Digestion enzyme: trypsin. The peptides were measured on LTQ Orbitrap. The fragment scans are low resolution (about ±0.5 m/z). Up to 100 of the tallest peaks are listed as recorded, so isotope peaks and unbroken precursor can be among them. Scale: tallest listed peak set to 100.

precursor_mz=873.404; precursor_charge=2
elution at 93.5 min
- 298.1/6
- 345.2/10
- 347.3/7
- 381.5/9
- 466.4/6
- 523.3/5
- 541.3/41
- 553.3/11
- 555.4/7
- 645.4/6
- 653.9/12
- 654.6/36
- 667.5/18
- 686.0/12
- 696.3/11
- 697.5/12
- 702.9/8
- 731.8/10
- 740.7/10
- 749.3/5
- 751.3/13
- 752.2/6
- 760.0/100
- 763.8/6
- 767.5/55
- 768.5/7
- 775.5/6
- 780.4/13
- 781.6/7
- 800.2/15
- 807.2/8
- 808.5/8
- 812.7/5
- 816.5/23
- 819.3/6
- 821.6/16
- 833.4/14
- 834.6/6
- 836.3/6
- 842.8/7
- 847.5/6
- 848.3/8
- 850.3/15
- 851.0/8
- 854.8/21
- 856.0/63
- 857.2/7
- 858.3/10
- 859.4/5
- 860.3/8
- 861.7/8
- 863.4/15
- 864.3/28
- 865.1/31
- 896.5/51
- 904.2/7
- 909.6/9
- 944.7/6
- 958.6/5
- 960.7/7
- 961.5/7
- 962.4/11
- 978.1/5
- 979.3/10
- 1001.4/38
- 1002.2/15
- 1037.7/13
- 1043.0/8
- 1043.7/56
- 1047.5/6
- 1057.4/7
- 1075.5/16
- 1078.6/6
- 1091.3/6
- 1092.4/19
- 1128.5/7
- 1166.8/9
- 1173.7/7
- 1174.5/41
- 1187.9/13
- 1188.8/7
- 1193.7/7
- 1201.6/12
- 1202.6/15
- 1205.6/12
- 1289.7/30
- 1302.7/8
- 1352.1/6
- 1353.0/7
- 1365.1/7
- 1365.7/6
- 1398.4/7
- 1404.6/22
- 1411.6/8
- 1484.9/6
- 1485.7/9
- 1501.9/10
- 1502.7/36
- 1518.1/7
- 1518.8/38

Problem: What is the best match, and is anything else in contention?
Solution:
* NINDDMFELLC[+57.0215]HPK [near certain]

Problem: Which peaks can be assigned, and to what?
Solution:
760.0 y12^2
1043.7 y8
767.5 y6
896.5 y7
1174.5 y9
541.3 y4
1518.8 y12
654.6 y5
1502.7 b12
1289.7 y10
864.3 p-18^2
816.5 y13^2
1404.6 y11
1092.4 b9
1075.5 b9-17
850.3 b7
833.4 b7-17
1205.6 b10
962.4 b8-17
979.3 b8
381.5 y3
1485.7 b12-17
702.9 y11^2
768.5 y6 isotope
961.5 b8-18
555.4 b5-17
645.4 y10^2
834.6 b7-17 isotope
1365.7 b11
523.3 y4-18

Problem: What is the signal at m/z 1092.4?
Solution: The ion b9 gives the peak at m/z 1092.4; it corresponds to the first 9 residues (NINDDMFEL), charge 1+.

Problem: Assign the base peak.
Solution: The signal at m/z 760.0 corresponds to y12^2, namely the last 12 residues (NDDMFELLCHPK), charge 2+.

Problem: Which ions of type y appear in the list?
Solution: y3, y4, y5, y6, y7, y8, y9, y10, y11, y12 and y13.